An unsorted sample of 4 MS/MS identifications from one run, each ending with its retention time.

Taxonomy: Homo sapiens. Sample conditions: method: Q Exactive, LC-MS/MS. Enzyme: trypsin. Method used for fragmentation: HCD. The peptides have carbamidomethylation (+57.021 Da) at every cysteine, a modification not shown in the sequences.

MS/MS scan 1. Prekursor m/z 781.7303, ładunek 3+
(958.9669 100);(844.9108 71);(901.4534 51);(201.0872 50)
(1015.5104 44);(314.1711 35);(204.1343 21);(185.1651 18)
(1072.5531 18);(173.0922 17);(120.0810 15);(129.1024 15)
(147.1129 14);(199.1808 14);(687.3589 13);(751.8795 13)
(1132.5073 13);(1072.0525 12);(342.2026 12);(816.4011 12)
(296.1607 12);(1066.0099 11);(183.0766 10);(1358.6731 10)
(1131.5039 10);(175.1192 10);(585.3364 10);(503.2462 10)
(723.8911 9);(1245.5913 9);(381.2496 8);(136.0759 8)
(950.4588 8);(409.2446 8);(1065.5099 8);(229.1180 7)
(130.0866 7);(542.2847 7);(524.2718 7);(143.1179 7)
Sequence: EALIDLGEEFSGRGHFPLAER
Assignment confidence: high, 99%
Identified fragments:
958.9669 y17++
844.9108 y15++
901.4534 y16++
201.0872 b2
1015.5104 y18++
314.1711 b3
1072.5531 y19++ isotope
173.0922 a2
120.0810 Imm-F
687.3589 y12++
751.8795 y13++
1072.0525 y19++
342.2026 LID internal
816.4011 y14++
296.1607 b3-H2O
183.0766 b2-H2O
175.1192 y1
585.3364 y5
950.4588 y17-NH3++
409.2446 b4-H2O
229.1180 ID internal
542.2847 b5
524.2718 b5-H2O
RT (min): 179.6

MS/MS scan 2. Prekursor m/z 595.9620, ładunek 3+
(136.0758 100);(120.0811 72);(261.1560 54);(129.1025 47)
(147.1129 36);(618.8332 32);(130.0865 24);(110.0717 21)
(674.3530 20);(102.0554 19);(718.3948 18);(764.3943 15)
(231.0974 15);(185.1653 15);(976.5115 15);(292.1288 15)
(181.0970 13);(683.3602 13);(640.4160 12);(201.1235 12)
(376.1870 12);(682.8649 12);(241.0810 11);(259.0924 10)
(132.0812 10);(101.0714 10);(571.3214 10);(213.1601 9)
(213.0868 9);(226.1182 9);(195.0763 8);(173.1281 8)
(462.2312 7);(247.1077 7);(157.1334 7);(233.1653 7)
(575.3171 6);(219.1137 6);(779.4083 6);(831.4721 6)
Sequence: EEYQSLIRYVEN[Deamidated]NK
Assignment confidence: fairly high, 90%
Competing matches: EEYQSLIRYVENN[Deamidated]K, very low, 5%
The fragments leave the site open.
Identified fragments, taking the likeliest candidate:
136.0758 Imm-Y
261.1560 y2
129.1025 y1-H2O
147.1129 y1
618.8332 y10++
130.0865 y1-NH3
674.3530 y11-NH3++
102.0554 a1
764.3943 y12++
231.0974 a2
292.1288 YQ internal
683.3602 y11++ isotope
201.1235 SL internal
376.1870 y3
682.8649 y11++
241.0810 b2-H2O
259.0924 b2
101.0714 Imm-Q
173.1281 SL-CO internal
462.2312 y7++
575.3171 y9++
RT (min): 133.7

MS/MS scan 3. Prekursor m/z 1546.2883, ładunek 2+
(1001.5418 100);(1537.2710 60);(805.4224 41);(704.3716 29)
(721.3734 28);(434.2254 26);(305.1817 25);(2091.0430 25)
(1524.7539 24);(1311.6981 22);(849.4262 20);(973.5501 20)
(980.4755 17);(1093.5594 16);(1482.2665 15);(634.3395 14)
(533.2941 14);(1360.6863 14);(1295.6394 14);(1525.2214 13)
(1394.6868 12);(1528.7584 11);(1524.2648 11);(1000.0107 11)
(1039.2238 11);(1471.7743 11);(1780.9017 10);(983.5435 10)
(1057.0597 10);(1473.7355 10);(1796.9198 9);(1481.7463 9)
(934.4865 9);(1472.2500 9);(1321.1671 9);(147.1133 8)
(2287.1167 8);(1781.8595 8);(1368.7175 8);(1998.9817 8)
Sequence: ERASFITPVPGGVGPMTVAMLMQSTVESAK
Assignment confidence: high, 99%
Identified fragments:
1001.5418 b9
1537.2710 precursor-H2O++
805.4224 b7
704.3716 b6
721.3734 y7
434.2254 y4
305.1817 y3
2091.0430 y21
1311.6981 b13
849.4262 y8
973.5501 a9
980.4755 y9
1093.5594 y10
634.3395 y6
533.2941 y5
1295.6394 y12
1394.6868 y13
1000.0107 b20++
983.5435 b9-H2O
1796.9198 b18
1481.7463 y29++
934.4865 b19++
1321.1671 b26-NH3++
147.1133 y1
2287.1167 y23
1368.7175 b14
1998.9817 b20
RT (min): 209.7

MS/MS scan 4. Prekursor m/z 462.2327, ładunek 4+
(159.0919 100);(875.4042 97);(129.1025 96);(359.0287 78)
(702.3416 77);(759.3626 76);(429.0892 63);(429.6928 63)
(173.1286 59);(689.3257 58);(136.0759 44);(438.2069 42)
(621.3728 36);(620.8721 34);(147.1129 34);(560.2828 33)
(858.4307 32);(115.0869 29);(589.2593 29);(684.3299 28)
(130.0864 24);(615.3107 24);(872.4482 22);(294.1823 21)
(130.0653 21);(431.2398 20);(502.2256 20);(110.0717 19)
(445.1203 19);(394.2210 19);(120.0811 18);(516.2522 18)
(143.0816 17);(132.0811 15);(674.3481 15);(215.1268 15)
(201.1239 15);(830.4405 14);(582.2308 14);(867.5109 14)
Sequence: ITREDSLGVWEEHFK
Assignment confidence: high, 99%
Identified fragments:
159.0919 Imm-W
875.4042 y6
129.1025 y1-H2O
702.3416 b6
429.6928 y6-NH3++
173.1286 SL-CO internal
689.3257 y5
438.2069 y6++
147.1129 y1
560.2828 y4
684.3299 b6-H2O
130.0864 y1-NH3
615.3107 b5
872.4482 b8
294.1823 y2
431.2398 y3
502.2256 TRED internal
110.0717 Imm-H
120.0811 Imm-F
516.2522 y8++
674.3481 a6
201.1239 SL internal
582.2308 WEEH internal
RT (min): 121.2